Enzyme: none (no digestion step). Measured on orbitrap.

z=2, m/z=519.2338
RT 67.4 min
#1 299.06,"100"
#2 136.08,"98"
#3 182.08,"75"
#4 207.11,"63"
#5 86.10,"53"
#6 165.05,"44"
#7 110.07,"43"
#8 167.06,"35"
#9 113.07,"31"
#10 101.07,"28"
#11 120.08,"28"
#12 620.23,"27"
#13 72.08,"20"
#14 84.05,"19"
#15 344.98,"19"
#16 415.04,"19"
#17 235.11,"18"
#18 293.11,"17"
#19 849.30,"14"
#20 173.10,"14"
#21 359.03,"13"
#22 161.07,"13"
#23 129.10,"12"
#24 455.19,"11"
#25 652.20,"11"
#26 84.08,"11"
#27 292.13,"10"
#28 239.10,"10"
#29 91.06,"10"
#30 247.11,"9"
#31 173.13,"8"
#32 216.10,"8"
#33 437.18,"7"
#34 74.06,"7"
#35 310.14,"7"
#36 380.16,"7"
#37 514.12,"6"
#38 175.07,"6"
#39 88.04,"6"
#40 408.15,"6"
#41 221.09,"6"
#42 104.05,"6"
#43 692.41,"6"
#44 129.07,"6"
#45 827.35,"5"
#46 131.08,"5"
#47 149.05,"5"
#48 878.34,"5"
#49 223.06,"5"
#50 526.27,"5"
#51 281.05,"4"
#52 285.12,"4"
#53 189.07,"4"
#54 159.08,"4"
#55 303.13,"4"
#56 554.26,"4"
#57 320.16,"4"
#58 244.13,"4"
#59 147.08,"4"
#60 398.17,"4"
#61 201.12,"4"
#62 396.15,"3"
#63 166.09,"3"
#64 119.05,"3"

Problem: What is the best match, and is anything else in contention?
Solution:
1. SFYGVSSQY: 0.99

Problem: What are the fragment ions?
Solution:
m/z 182.08: y(1)
m/z 310.14: y(2)
m/z 235.11: b(2)
m/z 398.17: b(3)
m/z 455.19: b(4)
m/z 554.26: b(5)
m/z 292.13: y(2)-H2O
m/z 293.11: y(2)-NH3
m/z 437.18: b(4)-H2O
m/z 207.11: a(2)
m/z 526.27: a(5)
m/z 244.13: int GVS
m/z 285.12: int SSQ-H2O
m/z 303.13: int SSQ
m/z 320.16: int YGV
m/z 72.08: imm. V
m/z 84.05: imm. Q-NH3
m/z 101.07: imm. Q
m/z 120.08: imm. F
m/z 136.08: imm. Y

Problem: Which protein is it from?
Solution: Transcriptional enhancer factor TEF-3 (TEAD4, Q15561), residues 312 to 320.

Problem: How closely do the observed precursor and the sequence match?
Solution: Theoretical m/z = 519.2324, thus error = +2.8 ppm.

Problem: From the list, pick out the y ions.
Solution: y1 and y2.